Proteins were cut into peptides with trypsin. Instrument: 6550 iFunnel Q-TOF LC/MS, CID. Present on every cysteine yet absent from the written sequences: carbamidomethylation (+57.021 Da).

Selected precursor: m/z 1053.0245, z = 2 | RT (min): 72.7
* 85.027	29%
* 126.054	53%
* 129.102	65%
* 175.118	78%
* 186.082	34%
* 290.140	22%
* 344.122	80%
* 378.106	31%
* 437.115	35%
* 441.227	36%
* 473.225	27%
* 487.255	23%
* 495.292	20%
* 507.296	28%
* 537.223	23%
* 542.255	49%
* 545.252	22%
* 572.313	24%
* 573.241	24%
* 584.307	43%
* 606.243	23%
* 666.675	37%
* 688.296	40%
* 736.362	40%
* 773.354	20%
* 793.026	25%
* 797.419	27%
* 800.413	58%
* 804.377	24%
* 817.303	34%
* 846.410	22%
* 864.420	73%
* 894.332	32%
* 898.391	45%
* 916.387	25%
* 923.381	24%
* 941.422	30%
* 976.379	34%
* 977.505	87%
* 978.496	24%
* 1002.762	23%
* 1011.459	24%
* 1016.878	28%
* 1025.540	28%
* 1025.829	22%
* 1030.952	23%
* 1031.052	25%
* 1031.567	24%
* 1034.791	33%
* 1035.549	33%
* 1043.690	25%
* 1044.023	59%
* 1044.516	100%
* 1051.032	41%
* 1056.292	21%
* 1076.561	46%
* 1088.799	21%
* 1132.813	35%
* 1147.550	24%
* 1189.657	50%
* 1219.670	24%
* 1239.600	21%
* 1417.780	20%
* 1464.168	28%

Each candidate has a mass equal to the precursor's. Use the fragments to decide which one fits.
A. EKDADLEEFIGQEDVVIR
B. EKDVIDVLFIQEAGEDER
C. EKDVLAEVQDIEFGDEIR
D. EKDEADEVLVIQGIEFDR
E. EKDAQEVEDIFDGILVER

Result: D, EKDEADEVLVIQGIEFDR.

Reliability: firm, 99%
Identified fragments:
ion	m/z
y1	175.118
y2	290.140
y6	736.362
y7-H2O	846.410
y7	864.420
b8	916.387
y8	977.505
b9-H2O	1011.459
p-H2O(2+)	1044.023
p-NH3(2+)	1044.516
y9	1076.561
y10	1189.657
y12	1417.780